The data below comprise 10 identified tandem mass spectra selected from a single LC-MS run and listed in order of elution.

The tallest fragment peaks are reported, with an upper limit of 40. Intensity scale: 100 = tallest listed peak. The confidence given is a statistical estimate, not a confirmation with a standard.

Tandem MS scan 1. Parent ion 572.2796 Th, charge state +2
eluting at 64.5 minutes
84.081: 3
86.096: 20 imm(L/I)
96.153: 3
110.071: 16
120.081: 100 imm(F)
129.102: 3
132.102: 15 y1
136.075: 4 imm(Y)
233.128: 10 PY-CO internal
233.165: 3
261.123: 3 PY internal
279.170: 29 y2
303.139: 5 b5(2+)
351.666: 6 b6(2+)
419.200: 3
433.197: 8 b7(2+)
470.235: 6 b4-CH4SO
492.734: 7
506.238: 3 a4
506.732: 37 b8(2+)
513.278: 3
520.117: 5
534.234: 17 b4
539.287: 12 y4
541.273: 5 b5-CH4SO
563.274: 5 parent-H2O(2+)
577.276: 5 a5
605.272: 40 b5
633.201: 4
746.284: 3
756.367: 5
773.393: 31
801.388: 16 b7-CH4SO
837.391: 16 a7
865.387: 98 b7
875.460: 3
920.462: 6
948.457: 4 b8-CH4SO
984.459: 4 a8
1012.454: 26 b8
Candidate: RTM[Oxidation]EAPYFL [0.99]

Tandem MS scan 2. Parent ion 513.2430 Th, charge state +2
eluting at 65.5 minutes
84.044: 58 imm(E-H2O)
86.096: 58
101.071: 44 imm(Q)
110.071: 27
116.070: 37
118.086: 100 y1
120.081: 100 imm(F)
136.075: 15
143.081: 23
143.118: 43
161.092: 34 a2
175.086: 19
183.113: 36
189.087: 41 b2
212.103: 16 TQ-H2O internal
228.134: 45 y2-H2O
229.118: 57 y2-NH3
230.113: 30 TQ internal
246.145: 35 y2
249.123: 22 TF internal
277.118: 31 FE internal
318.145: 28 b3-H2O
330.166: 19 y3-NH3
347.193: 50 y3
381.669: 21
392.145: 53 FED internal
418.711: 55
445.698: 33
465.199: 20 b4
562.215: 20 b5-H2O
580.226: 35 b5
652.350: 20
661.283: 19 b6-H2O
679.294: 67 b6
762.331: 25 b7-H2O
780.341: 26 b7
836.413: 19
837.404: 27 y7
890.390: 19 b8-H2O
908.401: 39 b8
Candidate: STFEDVTQV [0.99]

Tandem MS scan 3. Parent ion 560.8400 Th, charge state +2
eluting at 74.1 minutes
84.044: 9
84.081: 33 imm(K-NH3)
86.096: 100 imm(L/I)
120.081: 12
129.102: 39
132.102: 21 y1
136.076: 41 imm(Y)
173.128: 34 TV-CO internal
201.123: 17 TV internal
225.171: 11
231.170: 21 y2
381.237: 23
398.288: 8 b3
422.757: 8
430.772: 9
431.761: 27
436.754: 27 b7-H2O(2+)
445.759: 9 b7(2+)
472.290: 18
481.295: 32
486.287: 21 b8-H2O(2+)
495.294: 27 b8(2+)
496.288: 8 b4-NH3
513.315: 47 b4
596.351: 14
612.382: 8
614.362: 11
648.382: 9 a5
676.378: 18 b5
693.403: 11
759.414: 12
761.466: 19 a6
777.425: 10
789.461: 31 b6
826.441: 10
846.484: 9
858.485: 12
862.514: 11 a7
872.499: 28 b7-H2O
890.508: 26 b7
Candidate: RLKDYLTVL [0.99]

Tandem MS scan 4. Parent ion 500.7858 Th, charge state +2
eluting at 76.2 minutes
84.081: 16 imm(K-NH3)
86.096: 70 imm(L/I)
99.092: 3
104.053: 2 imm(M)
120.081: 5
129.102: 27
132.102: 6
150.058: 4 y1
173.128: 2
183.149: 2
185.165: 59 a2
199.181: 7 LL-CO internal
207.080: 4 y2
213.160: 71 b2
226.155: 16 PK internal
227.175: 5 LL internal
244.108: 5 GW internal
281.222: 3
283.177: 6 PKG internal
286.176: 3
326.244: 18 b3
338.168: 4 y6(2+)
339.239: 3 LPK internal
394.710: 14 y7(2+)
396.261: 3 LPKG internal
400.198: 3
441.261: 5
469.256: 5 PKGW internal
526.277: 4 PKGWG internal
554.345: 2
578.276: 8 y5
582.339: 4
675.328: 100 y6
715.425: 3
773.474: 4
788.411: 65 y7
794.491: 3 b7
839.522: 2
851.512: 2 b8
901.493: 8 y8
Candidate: VLLPKGWGM [0.99]

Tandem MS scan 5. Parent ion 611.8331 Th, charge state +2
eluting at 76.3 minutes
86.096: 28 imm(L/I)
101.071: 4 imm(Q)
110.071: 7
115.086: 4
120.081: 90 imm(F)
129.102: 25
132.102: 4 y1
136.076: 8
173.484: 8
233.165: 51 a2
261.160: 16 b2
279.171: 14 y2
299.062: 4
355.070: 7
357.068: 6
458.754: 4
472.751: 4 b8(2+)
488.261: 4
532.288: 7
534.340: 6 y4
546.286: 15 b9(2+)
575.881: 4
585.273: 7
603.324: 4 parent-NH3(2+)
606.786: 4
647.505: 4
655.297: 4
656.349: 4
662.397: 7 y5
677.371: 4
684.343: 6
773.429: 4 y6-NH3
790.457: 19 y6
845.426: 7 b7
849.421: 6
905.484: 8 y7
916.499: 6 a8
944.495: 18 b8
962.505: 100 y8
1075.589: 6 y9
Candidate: FLGDQQRVFL [0.99]

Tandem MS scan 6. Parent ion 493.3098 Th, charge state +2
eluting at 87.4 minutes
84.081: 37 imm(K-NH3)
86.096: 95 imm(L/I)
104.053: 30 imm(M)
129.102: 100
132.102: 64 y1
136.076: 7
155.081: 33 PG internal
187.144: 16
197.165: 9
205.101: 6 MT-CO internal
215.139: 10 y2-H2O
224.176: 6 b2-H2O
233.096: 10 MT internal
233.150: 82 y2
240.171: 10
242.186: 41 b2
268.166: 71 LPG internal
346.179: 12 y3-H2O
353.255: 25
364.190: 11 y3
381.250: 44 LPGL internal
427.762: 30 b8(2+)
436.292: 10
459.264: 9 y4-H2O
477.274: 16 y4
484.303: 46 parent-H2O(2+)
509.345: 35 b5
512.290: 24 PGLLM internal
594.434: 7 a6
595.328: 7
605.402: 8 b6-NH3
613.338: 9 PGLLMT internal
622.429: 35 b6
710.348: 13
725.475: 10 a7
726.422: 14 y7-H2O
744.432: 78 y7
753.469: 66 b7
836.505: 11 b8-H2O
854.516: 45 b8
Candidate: KLPGLLMTI [0.99]

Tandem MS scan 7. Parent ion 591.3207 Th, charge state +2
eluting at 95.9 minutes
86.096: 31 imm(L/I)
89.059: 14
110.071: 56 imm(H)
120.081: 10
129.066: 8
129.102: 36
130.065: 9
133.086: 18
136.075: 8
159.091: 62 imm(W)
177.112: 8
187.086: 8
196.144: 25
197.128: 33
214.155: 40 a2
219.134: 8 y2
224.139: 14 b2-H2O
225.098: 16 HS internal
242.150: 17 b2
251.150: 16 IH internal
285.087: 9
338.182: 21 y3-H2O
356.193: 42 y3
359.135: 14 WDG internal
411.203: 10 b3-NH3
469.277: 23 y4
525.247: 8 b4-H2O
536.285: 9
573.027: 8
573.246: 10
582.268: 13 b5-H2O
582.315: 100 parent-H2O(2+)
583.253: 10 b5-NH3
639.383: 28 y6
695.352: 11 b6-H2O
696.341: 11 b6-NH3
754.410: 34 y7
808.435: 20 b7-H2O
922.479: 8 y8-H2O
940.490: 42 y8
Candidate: QLWDGIIHSL [0.99]

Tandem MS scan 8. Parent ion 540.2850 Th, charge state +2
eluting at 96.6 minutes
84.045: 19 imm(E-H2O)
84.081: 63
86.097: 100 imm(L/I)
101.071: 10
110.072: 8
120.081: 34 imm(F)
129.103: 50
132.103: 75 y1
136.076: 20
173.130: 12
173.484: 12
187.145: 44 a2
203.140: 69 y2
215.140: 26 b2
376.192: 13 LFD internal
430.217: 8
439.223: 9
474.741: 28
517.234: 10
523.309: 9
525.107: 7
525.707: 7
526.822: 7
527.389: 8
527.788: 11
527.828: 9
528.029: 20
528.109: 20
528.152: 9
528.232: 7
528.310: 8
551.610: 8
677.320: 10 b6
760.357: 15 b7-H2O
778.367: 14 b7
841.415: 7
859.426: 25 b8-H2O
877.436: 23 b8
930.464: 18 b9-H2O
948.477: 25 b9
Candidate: TLFDAETVAL [0.99]

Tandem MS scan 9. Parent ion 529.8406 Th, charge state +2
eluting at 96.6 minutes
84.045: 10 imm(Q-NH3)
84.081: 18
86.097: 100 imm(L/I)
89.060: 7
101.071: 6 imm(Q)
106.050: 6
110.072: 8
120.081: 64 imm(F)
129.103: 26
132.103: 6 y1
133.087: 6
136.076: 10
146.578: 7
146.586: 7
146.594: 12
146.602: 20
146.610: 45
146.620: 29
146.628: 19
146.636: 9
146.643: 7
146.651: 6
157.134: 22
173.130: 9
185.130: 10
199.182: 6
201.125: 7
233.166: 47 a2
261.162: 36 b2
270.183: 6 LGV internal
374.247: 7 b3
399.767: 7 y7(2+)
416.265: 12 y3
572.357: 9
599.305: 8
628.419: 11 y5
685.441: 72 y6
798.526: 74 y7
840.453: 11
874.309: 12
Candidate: FLLGVLQRL [0.85]; alternatively FLIGGLLRIG [0.10]

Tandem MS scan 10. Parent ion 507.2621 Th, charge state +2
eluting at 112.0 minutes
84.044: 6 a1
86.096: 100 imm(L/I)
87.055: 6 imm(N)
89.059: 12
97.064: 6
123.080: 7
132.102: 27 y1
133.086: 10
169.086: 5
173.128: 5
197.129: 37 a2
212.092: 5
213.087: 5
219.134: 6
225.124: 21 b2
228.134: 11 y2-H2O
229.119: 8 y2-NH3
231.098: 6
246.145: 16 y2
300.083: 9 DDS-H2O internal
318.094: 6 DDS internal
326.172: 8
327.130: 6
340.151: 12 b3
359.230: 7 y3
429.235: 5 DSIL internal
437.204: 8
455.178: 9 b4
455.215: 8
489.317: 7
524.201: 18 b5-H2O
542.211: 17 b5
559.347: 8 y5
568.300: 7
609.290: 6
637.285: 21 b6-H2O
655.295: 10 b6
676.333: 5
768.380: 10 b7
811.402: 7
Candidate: [Gln->pyro-Glu]-QLDDSILNI [0.99]

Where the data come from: Sample organism: Homo sapiens. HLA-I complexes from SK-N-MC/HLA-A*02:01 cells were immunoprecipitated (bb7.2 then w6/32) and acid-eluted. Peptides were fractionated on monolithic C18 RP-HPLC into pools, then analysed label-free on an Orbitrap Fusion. Conditions of this sample: run type: fraction series; strain: SK-N-MC expressing HLA-A*02:01; material: cells; health: Ewing sarcoma; treatment: interferon gamma; dose: 100 IU/mL; time: 24 h; extract: HLA class I peptides (bb7.2 immunoprecipitation); fraction: 7. The peptides under study were measured in the absence of a protease digestion step. Spectra from Orbitrap Fusion, fragmentation method HCD.